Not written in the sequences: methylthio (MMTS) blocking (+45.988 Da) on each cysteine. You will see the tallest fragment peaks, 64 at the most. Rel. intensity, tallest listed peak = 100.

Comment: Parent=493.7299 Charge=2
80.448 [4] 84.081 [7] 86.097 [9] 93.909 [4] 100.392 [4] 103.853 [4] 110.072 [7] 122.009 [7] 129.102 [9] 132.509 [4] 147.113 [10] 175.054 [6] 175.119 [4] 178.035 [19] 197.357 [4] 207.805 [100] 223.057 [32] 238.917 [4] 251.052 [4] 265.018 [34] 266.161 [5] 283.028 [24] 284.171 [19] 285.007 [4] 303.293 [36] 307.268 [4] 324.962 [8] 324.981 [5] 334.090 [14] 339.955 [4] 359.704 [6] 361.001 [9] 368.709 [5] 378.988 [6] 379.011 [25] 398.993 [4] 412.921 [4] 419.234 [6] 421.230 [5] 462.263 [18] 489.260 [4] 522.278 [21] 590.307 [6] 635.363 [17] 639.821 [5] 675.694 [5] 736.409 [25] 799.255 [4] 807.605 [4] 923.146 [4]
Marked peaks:
223.057	a2
736.409	y6
522.278	y4
284.171	y2
635.363	y5
334.090	b3-H2O
147.113	y1
129.102	y1-H2O
86.097	immonium L/I
122.009	a1
84.081	immonium K-NH3
110.072	immonium H
359.704	y6-H2O++
419.234	y7++
368.709	y6++
266.161	y2-H2O
421.230	y3
251.052	b2
489.260	int LTHH
Proposed sequence: CTTLTHHK [0.99]
Formula: C40H67N13O12S2
Theoretical neutral mass: 985.4474 Da
Matched intensity: 36%
Cleavages seen: 7 of 7
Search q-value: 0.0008
Protein: Polycomb protein EED (Eed, Q921E6)
Species: Mus musculus
Neutral mass: 985.445 Da
Residues whose order the peaks leave open: none

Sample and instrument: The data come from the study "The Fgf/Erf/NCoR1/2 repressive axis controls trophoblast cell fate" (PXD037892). Sample from Mus musculus. Conditions of this sample: strain: TSGFP trophoblast stem cell line; material: trophoblast stem cells; genotype: Tbl1x-3xFlag overexpression; treatment: PD0325901; dose: 3 µM; extract: anti-FLAG co-immunoprecipitation of nuclear extract, on-bead digest; method: Q Exactive HF. The digest was prepared with trypsin. Fragmentation mode: HCD.